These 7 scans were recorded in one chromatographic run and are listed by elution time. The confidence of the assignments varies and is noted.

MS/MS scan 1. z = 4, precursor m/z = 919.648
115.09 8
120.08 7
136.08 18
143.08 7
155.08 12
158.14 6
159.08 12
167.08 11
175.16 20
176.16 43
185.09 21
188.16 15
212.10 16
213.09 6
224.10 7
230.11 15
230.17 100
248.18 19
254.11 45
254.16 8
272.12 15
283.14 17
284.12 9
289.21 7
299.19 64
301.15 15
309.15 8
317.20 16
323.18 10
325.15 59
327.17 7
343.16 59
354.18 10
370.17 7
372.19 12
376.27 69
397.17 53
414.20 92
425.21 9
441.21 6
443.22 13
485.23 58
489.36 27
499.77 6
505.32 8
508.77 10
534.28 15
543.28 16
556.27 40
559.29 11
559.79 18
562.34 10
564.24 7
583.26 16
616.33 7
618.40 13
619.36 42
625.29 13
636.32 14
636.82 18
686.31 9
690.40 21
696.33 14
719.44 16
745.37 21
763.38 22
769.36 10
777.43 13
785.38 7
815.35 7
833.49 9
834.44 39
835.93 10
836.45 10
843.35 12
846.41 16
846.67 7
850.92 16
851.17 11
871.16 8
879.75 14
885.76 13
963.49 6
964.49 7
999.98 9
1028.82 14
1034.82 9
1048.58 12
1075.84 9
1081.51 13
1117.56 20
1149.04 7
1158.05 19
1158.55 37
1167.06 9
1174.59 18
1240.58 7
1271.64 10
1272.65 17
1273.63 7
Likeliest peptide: (+229.16)-S(+79.97)PGYEPRS(+79.97)PGYES(+79.97)ESSRYESQNTELK(+229.16)
Estimated confidence: 0.40
Other possibilities: (+229.16)-S(+79.97)PGYEPRS(+79.97)PGY(+79.97)ESESSRYESQNTELK(+229.16), probability 0.25; another sequence or form, probability 0.35
The site of the modification is ambiguous.
Peak assignments under the best match: 136.08: immonium Y, 230.17: whole tag, 376.27: y1, 397.17: b1, 489.36: y2, 499.77: b7-H3PO4²⁺, 583.26: b8-H3PO4²⁺, 616.33: b4-H3PO4, 618.40: y3, 719.44: y4, 745.37: b5-H3PO4, 815.35: a5, 833.49: y5, 835.93: y12²⁺, 843.35: b5, 1048.58: y7, 1158.05: y18-H3PO4²⁺, 1158.55: y18-H3PO4²⁺+i

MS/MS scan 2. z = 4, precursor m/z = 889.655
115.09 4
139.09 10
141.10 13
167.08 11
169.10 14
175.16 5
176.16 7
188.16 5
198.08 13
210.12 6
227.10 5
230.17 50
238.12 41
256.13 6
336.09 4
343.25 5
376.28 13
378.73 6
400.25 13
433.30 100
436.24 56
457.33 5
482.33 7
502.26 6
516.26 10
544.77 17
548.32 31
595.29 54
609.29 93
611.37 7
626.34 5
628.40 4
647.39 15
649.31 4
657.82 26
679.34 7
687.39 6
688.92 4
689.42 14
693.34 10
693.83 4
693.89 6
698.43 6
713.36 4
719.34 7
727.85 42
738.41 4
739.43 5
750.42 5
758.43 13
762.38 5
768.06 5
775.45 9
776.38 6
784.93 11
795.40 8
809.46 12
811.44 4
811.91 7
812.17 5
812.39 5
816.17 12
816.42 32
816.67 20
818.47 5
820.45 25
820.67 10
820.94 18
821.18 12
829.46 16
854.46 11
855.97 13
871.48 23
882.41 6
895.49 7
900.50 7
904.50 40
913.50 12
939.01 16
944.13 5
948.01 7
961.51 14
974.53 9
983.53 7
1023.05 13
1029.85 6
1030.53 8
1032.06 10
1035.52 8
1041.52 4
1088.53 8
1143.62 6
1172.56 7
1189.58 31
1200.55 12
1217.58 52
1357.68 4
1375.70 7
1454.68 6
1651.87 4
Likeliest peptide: (+229.16)-LREQDC(+57.02)GEPAS(+79.97)PAAS(+79.97)ISRLS(+79.97)GEQVDGK(+229.16)
Estimated confidence: 0.65
Other possibilities: (+229.16)-LREQDC(+57.02)GEPAS(+79.97)PAAS(+79.97)IS(+79.97)RLSGEQVDGK(+229.16), probability 0.25; (+229.16)-LREQDC(+57.02)GEPAS(+79.97)PAASIS(+79.97)RLS(+79.97)GEQVDGK(+229.16), probability 0.10
The site of the modification is ambiguous.
Protein match: Frizzled-6 (FZD6, O60353)
Protein positions: 610-636
Taxon: Homo sapiens
Peak assignments under the best match: 141.10: internal PA-CO, 169.10: internal PA, 227.10: internal EP, 230.17: whole tag, 336.09: internal PAS(+79.97), 343.25: b1, 376.28: y1, 378.73: b4²⁺, 433.30: y2, 436.24: b5²⁺, 482.33: b2-NH3, 516.26: b6²⁺, 544.77: b7²⁺, 548.32: y3, 609.29: b8²⁺, 611.37: b3-NH3, 628.40: b3, 647.39: y4, 649.31: b9-NH3²⁺, 657.82: b9²⁺, 693.34: b10²⁺, 727.85: b11-H3PO4²⁺, 739.43: b4-NH3, 750.42: y12-H3PO4²⁺, 758.43: y5-NH3, 775.45: y5, 776.38: b12-H3PO4²⁺, 854.46: b5-NH3, 871.48: b5, 904.50: y6, 961.51: y7, 1030.53: y8-H3PO4, 1088.53: b7, 1143.62: y9-H3PO4, 1189.58: a8, 1200.55: b8-NH3, 1217.58: b8, 1454.68: b11-H3PO4

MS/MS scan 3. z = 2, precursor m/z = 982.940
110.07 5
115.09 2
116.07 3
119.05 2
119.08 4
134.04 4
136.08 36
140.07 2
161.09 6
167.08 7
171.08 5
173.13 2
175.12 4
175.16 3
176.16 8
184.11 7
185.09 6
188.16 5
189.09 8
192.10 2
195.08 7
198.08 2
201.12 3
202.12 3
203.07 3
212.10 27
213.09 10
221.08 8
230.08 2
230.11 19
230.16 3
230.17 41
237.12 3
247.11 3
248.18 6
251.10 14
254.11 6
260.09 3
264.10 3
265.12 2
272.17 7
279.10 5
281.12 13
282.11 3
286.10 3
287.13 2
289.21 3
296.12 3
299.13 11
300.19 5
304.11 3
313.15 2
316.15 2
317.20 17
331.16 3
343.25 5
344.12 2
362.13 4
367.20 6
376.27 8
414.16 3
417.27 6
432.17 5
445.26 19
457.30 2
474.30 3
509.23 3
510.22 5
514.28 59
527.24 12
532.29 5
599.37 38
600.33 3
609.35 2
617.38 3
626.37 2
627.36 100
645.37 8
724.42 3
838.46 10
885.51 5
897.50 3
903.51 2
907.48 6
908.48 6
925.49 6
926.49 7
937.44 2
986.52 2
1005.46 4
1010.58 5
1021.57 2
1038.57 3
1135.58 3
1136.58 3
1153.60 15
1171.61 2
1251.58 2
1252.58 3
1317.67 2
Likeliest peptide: (+229.16)-SQS(+79.97)LPNSLDYTQTSD
Estimated confidence: 0.65
Other possibilities: (+229.16)-SQSLPNS(+79.97)LDYTQTSD, probability 0.30
The site of the modification is ambiguous.
Protein match: Regulator of microtubule dynamics protein 3 (RMDN3, Q96TC7)
Protein positions: 44-58
Taxon: Homo sapiens
Peak assignments under the best match: 134.04: y1, 136.08: immonium Y, 203.07: y2-H2O, 221.08: y2, 230.17: whole tag, 281.12: internal PNS-H2O, 289.21: a1, 299.13: internal PNS, 304.11: y3-H2O, 313.15: internal TQT-H2O, 316.15: internal SLD, 317.20: b1, 331.16: internal TQT, 417.27: a2, 432.17: y4-H2O, 445.26: b2, 514.28: b3-H3PO4, 527.24: internal PNSLD, 627.36: b4-H3PO4, 724.42: b5-H3PO4, 838.46: b6-H3PO4, 925.49: b7-H3PO4, 926.49: b7-H3PO4+i, 1005.46: b7-H2O, 1038.57: b8-H3PO4, 1153.60: b9-H3PO4, 1251.58: b9, 1252.58: b9+i

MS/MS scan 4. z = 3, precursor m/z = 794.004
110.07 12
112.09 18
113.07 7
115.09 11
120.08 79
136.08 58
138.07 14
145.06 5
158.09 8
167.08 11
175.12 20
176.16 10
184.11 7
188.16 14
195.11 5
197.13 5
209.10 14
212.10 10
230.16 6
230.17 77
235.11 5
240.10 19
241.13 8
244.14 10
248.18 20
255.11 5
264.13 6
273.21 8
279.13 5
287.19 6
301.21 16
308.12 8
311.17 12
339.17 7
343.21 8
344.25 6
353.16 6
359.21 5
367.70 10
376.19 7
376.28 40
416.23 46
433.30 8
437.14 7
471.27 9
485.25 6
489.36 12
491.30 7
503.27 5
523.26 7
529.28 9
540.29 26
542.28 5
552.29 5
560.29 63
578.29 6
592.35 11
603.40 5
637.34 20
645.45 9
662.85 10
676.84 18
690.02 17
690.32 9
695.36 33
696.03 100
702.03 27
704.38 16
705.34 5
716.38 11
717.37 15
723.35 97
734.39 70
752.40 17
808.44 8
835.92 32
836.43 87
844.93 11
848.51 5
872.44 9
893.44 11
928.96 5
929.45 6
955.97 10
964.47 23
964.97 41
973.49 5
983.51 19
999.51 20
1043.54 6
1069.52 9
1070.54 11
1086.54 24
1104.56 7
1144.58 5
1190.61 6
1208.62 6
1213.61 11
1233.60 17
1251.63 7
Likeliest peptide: (+229.16)-ADSGYLFSGS(+79.97)RPPS(+79.97)QVS(+79.97)R
Estimated confidence: 0.60
Other possibilities: (+229.16)-ADSGYLFS(+79.97)GS(+79.97)RPPSQVS(+79.97)R, probability 0.25; (+229.16)-ADSGYLFS(+79.97)GSRPPS(+79.97)QVS(+79.97)R, probability 0.05
The site of the modification is ambiguous.
Protein match: Transmembrane protein 201 (TMEM201, Q5SNT2)
Protein positions: 464-481
Taxon: Homo sapiens
Peak assignments under the best match: 112.09: immonium R-NH3, 120.08: immonium F, 136.08: immonium Y, 158.09: y1-NH3, 175.12: y1, 230.17: whole tag, 244.14: y2-H3PO4, 273.21: a1, 301.21: b1, 308.12: internal SGY, 343.21: y3-H3PO4, 416.23: b2, 471.27: y4-H3PO4, 485.25: b3-H2O, 503.27: b3, 542.28: b4-H2O, 560.29: b4, 676.84: b11-H3PO4²⁺, 695.36: a5, 705.34: b5-H2O, 723.35: b5, 808.44: a6, 836.43: b6, 983.51: b7, 1070.54: b8

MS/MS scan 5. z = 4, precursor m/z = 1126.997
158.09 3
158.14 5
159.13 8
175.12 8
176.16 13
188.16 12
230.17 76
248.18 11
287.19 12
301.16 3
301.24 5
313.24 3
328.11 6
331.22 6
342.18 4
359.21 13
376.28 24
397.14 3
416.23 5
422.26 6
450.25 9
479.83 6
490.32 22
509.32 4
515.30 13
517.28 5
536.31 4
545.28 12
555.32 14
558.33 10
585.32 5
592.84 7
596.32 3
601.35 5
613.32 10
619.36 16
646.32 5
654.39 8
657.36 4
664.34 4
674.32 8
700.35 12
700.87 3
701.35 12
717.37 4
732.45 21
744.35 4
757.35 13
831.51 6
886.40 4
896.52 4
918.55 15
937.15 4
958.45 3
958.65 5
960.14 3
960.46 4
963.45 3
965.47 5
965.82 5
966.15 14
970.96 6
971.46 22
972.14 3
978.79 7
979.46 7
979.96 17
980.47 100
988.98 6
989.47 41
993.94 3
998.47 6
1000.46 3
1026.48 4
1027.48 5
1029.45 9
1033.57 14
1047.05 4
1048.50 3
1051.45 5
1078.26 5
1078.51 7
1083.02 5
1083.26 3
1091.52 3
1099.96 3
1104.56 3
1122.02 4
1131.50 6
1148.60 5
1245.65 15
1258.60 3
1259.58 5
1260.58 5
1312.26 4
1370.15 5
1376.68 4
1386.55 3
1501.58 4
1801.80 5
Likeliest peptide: (+229.16)-EGEET(+79.97)EGSEEDDK(+229.16)ENDK(+229.16)T(+79.97)EEMPN(+0.98)DSVLENK(+229.16) selected as M+1
Estimated confidence: 0.90
Other possibilities: nothing close
Mods: a TMT 6/10/11-plex tag on the N-terminus, phosphorylation on T5, a TMT 6/10/11-plex tag on K13, a TMT 6/10/11-plex tag on K17, phosphorylation on T18, deamidation on N23 and a TMT 6/10/11-plex tag on K30
Theoretical neutral mass: 4502.9744 Da
Protein match: Nuclear autoantigenic sperm protein (NASP, P49321)
Protein positions: 473-502
Taxon: Homo sapiens
Order taken from the database: T5-E20
Peak assignments: 230.17: whole tag, 328.11: internal PN(+0.98)D, 331.22: a1, 359.21: b1, 376.28: y1, 416.23: b2, 490.32: y2, 545.28: b3, 601.35: y3-H2O, 619.36: y3, 646.32: a4, 674.32: b4, 732.45: y4, 757.35: b5-H3PO4, 831.51: y5, 886.40: b6-H3PO4, 918.55: y6, 1033.57: y7, 1078.51: y14-NH3²⁺, 1099.96: b15-H2O²⁺, 1148.60: y8, 1245.65: y9, 1376.68: y10

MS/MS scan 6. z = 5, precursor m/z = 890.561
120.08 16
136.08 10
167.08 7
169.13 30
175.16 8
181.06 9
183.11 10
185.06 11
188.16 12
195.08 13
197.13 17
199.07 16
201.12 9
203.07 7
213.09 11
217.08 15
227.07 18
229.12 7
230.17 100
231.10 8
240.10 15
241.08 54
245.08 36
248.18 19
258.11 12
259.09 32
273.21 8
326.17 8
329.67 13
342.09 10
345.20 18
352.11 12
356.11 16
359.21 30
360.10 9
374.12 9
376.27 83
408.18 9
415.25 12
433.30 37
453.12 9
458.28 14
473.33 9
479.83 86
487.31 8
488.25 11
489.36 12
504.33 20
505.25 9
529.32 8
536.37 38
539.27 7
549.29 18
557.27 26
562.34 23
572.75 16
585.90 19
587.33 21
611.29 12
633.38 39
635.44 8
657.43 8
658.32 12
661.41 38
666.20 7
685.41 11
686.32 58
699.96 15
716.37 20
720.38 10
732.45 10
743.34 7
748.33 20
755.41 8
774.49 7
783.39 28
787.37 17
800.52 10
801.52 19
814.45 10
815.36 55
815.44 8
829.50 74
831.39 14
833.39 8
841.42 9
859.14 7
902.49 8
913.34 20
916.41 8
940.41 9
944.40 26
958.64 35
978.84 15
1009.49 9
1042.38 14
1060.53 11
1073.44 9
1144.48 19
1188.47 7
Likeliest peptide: (+229.16)-EVEEDS(+79.97)EDEEMS(+79.97)EDEEDDS(+79.97)S(+79.97)GEEVVIPQK(+229.16)K(+229.16)
Estimated confidence: 0.85
Other possibilities: another sequence or form, probability 0.15
Mods: a TMT 6/10/11-plex tag on the N-terminus, phosphorylation on S6, phosphorylation on S12, phosphorylation on S19, phosphorylation on S20, a TMT 6/10/11-plex tag on K29 and a TMT 6/10/11-plex tag on K30
Theoretical neutral mass: 4447.7486 Da
Protein match: Nucleolin (NCL, P19338)
Protein positions: 23-52
Taxon: Homo sapiens
Order taken from the database: S6-E22, P27-K29
Peak assignments: 230.17: whole tag, 342.09: internal EDD-H2O, 356.11: internal EED-H2O, 359.21: b1, 360.10: internal EDD, 374.12: internal EED, 376.27: y1, 458.28: b2, 479.83: y4²⁺, 536.37: y5²⁺, 585.90: y6²⁺, 587.33: b3, 635.44: y7²⁺, 699.96: y8²⁺, 716.37: b4, 831.39: b5, 958.64: y4, 1144.48: b8-H3PO4

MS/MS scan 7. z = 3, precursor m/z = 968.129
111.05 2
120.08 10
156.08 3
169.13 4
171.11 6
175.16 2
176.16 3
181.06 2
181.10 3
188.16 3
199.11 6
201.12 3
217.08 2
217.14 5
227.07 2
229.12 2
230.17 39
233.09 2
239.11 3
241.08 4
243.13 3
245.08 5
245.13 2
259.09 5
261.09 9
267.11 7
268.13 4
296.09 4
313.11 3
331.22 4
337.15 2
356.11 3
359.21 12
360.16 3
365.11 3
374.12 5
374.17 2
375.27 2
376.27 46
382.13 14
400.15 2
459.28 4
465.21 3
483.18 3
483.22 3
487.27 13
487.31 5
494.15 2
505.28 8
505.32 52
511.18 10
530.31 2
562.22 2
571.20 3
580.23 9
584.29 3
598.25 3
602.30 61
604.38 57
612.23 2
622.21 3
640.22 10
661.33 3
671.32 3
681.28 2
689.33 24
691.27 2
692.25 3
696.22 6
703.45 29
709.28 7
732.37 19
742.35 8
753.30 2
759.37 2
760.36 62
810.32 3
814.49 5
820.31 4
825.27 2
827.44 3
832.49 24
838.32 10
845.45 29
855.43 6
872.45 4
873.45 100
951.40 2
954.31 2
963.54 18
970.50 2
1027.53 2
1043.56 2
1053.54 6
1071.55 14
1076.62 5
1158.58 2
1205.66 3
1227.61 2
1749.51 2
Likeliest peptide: (+229.16)-EQN(+0.98)SALPT(+79.97)SSQDEELMEVVEK(+229.16)
Estimated confidence: 0.90
Other possibilities: nothing close
Mods: a TMT 6/10/11-plex tag on the N-terminus, deamidation on N3, phosphorylation on T8 and a TMT 6/10/11-plex tag on K21
Theoretical neutral mass: 2901.3608 Da
Protein match: Serine/arginine repetitive matrix protein 2 (SRRM2, Q9UQ35)
Protein positions: 1224-1244
Taxon: Homo sapiens
Order taken from the database: T8-E13
Peak assignments: 201.12: internal EV-CO, 217.08: internal DE-CO, 217.14: internal LM-CO, 227.07: internal DE-H2O, 229.12: internal EV, 230.17: whole tag, 233.09: internal ME-CO, 241.08: internal EE-H2O, 243.13: internal EL, 245.08: internal DE, 245.13: internal LM, 259.09: internal EE, 261.09: internal ME, 331.22: a1, 356.11: internal DEE-H2O, 359.21: b1, 360.16: internal MEV, 374.12: internal DEE, 374.17: internal ELM, 376.27: y1, 459.28: a2, 487.27: b2, 487.31: y2-H2O, 505.32: y2, 584.29: b3-H2O, 602.30: b3, 604.38: y3, 661.33: a4, 671.32: b4-H2O, 689.33: b4, 696.22: internal PT(+79.97)SSQD, 703.45: y4, 732.37: a5, 742.35: b5-H2O, 760.36: b5, 814.49: y5-H2O, 832.49: y5, 845.45: a6, 855.43: b6-H2O, 873.45: b6, 963.54: y6, 970.50: b7, 1053.54: b8-H3PO4, 1076.62: y7, 1205.66: y8, 1227.61: b10-H3PO4

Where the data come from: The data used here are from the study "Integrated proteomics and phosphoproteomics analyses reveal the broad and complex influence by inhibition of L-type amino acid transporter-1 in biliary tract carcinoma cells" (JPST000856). Sample origin: Homo sapiens. Sample details: strain: KKU-213; material: biliary tract cancer cells; extract: IMAC phosphopeptide enrichment. The digest was prepared with trypsin. Acquisition was done on Q Exactive.